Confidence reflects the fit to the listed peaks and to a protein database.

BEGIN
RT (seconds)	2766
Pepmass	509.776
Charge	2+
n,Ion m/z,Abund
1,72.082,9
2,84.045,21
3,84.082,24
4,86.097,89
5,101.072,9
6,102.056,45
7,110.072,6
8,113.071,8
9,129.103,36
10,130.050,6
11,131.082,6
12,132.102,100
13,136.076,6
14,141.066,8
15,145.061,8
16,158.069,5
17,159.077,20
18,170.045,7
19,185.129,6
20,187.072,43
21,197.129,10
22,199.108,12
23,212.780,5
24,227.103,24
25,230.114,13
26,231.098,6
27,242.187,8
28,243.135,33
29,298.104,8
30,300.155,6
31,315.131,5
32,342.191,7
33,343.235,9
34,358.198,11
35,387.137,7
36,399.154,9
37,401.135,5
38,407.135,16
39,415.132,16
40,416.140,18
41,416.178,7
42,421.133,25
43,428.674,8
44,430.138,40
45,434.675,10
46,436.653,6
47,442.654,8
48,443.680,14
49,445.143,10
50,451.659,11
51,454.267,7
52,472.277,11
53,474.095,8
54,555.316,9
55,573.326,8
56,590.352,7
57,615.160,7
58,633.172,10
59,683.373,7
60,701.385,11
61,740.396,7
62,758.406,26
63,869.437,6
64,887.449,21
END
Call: KLTETQGEL - almost certain
Modifications: none | Monoisotopic mass: 1017.5342 Da | Backbone bonds with an ion: 7 of 8 | Protein match: Small kinetochore-associated protein (KNSTRN, Q9Y448) | Species: Homo sapiens | Stretches of unproven order: K1-L2
Interpreted peaks:
132.102: y(1) +L
242.187: b(2) +KL
343.235: b(3) +T
472.277: b(4) +E
573.326: b(5) +T
701.385: b(6) +Q
758.406: b(7) +G
887.449: b(8) +E
243.135: y(2)-H2O
300.155: y(3)-H2O
454.267: b(4)-H2O
555.316: b(5)-H2O
683.373: b(6)-H2O
342.191: b(6)-H2O(2+)
740.396: b(7)-H2O
869.437: b(8)-H2O
315.131: internal QGE
416.178: internal ETQG
84.045: E-H2O immonium
84.082: K-NH3 immonium
86.097: L/I immonium
101.072: Q immonium
102.056: E immonium

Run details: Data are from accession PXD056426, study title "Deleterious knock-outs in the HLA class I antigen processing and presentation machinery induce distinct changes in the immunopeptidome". Sample organism: Homo sapiens. Proteolytic digestion was not part of the sample preparation. Run on Q Exactive HF, fragmented with HCD.